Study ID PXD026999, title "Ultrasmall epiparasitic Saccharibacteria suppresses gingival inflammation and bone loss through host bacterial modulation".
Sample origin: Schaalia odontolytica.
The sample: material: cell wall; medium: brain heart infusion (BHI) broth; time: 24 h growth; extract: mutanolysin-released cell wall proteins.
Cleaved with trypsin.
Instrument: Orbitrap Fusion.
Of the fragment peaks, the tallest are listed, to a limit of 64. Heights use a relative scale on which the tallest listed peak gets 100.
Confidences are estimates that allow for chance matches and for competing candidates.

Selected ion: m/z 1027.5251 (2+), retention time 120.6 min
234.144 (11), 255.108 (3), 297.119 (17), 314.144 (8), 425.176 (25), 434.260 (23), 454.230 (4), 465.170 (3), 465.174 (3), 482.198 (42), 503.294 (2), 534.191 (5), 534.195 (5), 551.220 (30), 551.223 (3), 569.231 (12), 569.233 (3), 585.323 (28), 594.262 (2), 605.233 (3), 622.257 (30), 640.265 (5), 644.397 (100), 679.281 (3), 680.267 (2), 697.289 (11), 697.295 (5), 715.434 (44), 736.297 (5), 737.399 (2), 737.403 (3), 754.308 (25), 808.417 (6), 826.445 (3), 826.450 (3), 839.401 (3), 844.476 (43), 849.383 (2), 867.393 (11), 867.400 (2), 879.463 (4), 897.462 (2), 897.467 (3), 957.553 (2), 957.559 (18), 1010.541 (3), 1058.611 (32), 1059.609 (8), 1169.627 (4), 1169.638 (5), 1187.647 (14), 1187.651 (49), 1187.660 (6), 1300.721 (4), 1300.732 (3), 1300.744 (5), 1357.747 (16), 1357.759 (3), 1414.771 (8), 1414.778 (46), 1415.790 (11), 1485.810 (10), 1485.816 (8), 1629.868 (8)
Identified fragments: 234.144 (y2 +SK), 434.260 (y4 +SL), 644.397 (y6 +PI), 715.434 (y7 +A), 844.476 (y8 +E), 957.559 (y9 +I), 1058.611 (y10 +T), 1187.651 (y11 +E), 1300.732 (y12 +I), 1357.759 (y13 +G), 1414.778 (y14 +G), 1485.816 (y15 +A), 1629.868 (y17 +GS), 879.463 (y18++ +Q), 297.119 (b3 +(-17.03)-QGQ), 425.176 (b4 +Q), 482.198 (b5 +G), 569.231 (b6 +S), 640.265 (b7 +A), 697.289 (b8 +G), 754.308 (b9 +G), 867.393 (b10 +I), 1169.638 (y11-H2O), 585.323 (y11-H2O++), 465.174 (b5-NH3), 551.220 (b6-H2O), 622.257 (b7-H2O), 679.281 (b8-H2O), 680.267 (b8-NH3), 736.297 (b9-H2O), 849.383 (b10-H2O), 839.401 (a10), 314.144 (internal-GQQ), 1059.609 (y10 iso1), 1415.790 (y14 iso1)
Candidate: (-17.03)-QGQQGSAGGIETIEAPISLSK - confident, 99%
Formula: C87H144N24O33
Theoretical neutral mass: 2053.0328 Da
Share of listed intensity explained: 83%
Source protein: Large ribosomal subunit protein uL24 (rplX, A0A0V8RY30)
Species: Schaalia odontolytica
Measured neutral mass: 2053.036 Da